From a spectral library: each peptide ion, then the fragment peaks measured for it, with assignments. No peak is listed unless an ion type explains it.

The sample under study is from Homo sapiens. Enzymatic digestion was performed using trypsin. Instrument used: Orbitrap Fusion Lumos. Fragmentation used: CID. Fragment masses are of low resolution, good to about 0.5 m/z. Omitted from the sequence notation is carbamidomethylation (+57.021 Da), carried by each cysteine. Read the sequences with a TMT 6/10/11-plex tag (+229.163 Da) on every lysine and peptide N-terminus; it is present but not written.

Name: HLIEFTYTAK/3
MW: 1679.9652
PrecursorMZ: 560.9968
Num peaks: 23
376.30 53 y1
377.30 4 y1 M+1
435.33 15 b5(2+)
447.33 53 y2
448.26 3 y2 M+1
471.56 8 y6-H2O(2+)
476.86 100 b6-H2O(2+)
480.02 11 y6(2+)
485.84 37 b6(2+)
548.42 65 y3
555.10 67 prec-H2O(3+)
567.42 6 b7(2+)
593.40 6 b3
608.92 41 b8-H2O(2+)
617.95 67 b8(2+)
644.47 60 b9-H2O(2+)
653.46 22 b9(2+)
693.47 6 y4-H2O
711.50 19 y4
722.50 6 b4
812.54 4 y5
869.62 7 b5
970.58 9 b6
ID confidence: secure, 99%

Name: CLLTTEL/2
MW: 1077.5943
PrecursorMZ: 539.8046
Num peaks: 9
243.16 15 y2-H2O
261.17 10 y2
463.32 26 y4
530.83 100 prec-H2O(2+)
616.41 41 b3
717.45 52 b4
800.51 13 b5-H2O
818.48 51 b5
947.60 40 b6
ID confidence: secure, 98%